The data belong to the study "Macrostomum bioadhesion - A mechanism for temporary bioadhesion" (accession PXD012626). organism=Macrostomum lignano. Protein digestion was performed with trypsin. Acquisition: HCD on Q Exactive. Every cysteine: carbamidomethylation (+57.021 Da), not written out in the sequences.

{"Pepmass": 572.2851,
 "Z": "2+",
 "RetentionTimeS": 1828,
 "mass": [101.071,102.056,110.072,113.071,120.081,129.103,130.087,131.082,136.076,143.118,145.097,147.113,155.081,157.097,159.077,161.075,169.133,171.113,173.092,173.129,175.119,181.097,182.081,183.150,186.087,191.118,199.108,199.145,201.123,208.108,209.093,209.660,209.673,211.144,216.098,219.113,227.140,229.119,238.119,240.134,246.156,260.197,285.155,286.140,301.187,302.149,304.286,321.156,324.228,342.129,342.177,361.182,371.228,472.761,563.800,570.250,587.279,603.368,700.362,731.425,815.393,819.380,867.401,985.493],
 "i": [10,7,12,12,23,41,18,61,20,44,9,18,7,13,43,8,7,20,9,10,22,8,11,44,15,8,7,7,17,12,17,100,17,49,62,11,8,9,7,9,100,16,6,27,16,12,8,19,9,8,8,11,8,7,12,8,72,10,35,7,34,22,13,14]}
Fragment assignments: 175.119 y1 +R | 246.156 y2 +A | 361.182 y3 +D | 587.279 y5 +PE | 700.362 y6 +L | 815.393 y7 +D | 985.493 y9 +GL | 159.077 b2 +SA | 216.098 b3 +G | 570.250 y5-NH3 | 131.082 a2 | 286.140 GLD internal | 342.129 PED internal | 102.056 immonium E
Assignment: SAGLDLPEDAR (0.99)
Monoisotopic mass: 1142.5568 Da
Precursor error: -1.0 ppm